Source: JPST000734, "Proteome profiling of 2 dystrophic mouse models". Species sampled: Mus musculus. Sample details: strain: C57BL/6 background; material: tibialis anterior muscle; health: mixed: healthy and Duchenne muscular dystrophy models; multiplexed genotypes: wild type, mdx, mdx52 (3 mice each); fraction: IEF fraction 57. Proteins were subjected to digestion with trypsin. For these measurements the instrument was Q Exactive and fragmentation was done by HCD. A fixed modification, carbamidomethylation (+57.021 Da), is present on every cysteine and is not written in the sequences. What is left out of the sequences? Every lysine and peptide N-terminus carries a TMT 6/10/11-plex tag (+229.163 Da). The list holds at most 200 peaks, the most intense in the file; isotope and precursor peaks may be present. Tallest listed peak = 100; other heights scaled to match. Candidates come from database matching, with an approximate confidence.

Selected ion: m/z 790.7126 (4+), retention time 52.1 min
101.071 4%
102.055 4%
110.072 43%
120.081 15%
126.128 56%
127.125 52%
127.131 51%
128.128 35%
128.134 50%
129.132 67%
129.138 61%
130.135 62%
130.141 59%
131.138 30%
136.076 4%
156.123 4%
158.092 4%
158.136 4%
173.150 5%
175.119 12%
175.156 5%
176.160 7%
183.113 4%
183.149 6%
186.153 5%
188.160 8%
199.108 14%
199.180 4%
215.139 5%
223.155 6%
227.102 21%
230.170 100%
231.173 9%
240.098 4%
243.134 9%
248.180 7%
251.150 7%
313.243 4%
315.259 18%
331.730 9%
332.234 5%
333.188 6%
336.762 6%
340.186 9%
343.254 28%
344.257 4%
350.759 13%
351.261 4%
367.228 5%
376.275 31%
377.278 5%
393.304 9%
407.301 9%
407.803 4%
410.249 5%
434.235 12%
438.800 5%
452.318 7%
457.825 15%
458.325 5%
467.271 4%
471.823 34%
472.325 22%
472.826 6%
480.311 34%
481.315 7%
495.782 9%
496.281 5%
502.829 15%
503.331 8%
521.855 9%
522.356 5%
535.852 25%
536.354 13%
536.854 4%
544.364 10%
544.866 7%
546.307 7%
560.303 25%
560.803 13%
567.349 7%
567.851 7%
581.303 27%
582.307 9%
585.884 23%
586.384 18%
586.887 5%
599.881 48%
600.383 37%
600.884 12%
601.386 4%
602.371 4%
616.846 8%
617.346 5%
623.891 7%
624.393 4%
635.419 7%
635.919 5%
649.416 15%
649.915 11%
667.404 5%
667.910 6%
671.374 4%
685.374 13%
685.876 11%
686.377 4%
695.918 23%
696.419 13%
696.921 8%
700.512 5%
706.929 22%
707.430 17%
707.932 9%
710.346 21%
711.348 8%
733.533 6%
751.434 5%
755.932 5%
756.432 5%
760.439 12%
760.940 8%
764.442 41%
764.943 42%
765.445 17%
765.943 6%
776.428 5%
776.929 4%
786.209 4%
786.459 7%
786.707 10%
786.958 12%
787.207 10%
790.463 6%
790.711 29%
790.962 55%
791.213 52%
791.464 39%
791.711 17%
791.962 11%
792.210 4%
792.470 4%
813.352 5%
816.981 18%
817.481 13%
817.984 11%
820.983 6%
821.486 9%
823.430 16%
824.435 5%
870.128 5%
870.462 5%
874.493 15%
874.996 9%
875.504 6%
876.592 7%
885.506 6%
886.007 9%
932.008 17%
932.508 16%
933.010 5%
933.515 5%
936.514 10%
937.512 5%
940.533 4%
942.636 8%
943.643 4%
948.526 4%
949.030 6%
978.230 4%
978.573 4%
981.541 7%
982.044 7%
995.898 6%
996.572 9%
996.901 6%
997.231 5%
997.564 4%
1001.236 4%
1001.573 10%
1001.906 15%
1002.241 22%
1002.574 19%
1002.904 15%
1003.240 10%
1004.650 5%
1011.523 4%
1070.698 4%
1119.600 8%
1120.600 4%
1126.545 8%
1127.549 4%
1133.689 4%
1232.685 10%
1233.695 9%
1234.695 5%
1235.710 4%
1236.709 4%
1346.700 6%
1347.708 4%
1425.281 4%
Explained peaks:
376.275  y1
733.533  y2
876.592  y3
438.800  y3^2+
1004.650  y4
502.829  y4^2+
1133.689  y5
567.349  y5^2+
623.891  y6^2+
667.404  y7^2+
695.918  y8^2+
760.439  y9^2+
816.981  y10^2+
874.493  y11^2+
932.008  y12^2+
981.541  y13^2+
343.254  b1
700.512  b2
350.759  b2^2+
407.301  b3^2+
942.636  b4
471.823  b4^2+
1070.698  b5
535.852  b5^2+
599.881  b6^2+
649.416  b7^2+
706.929  b8^2+
764.442  b9^2+
820.983  b10^2+
885.506  b11^2+
751.434  y9-H2O^2+
755.932  b9-NH3^2+
948.526  b13-H2O^2+
315.259  a1
786.209  precursor-H2O^4+
786.459  precursor-NH3^4+
790.711  precursor^4+
215.139  int LE-CO
243.134  int LE
101.071  immonium Q
102.055  immonium E
230.170  whole tag
126.128  reporter ion
127.125  reporter ion
127.131  reporter ion
128.128  reporter ion
128.134  reporter ion
129.132  reporter ion
129.138  reporter ion
130.135  reporter ion
130.141  reporter ion
131.138  reporter ion
231.173  whole tag isotope
344.257  b1 isotope
351.261  b2^2+ isotope
377.278  y1 isotope
407.803  b3^2+ isotope
472.325  b4^2+ isotope
472.826  b4^2+ 2nd isotope
503.331  y4^2+ isotope
536.354  b5^2+ isotope
536.854  b5^2+ 2nd isotope
567.851  y5^2+ isotope
600.383  b6^2+ isotope
600.884  b6^2+ 2nd isotope
601.386  b6^2+ 3rd isotope
624.393  y6^2+ isotope
649.915  b7^2+ isotope
667.910  y7^2+ isotope
696.419  y8^2+ isotope
696.921  y8^2+ 2nd isotope
707.430  b8^2+ isotope
707.932  b8^2+ 2nd isotope
756.432  b9-NH3^2+ isotope
760.940  y9^2+ isotope
764.943  b9^2+ isotope
765.445  b9^2+ 2nd isotope
765.943  b9^2+ 3rd isotope
786.707  precursor-NH3^4+ isotope
786.958  precursor-NH3^4+ 2nd isotope
787.207  precursor-NH3^4+ 3rd isotope
790.962  precursor^4+ isotope
791.213  precursor^4+ 2nd isotope
791.464  precursor^4+ 3rd isotope
817.481  y10^2+ isotope
817.984  y10^2+ 2nd isotope
821.486  b10^2+ isotope
874.996  y11^2+ isotope
875.504  y11^2+ 2nd isotope
886.007  b11^2+ isotope
932.508  y12^2+ isotope
933.010  y12^2+ 2nd isotope
933.515  y12^2+ 3rd isotope
943.643  b4 isotope
949.030  b13-H2O^2+ isotope
982.044  y13^2+ isotope
Possible identities: {"IKLEQQVDDLEGSLEQE[Methyl]KK": 0.90}
Modified residues: methylation on E17 | Mass error: +0.1 ppm | Matched intensity: 66% | Backbone bonds with an ion: 18 of 18 | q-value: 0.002 | Neutral mass: 3158.821 Da | Order not fixed by the main ion series: none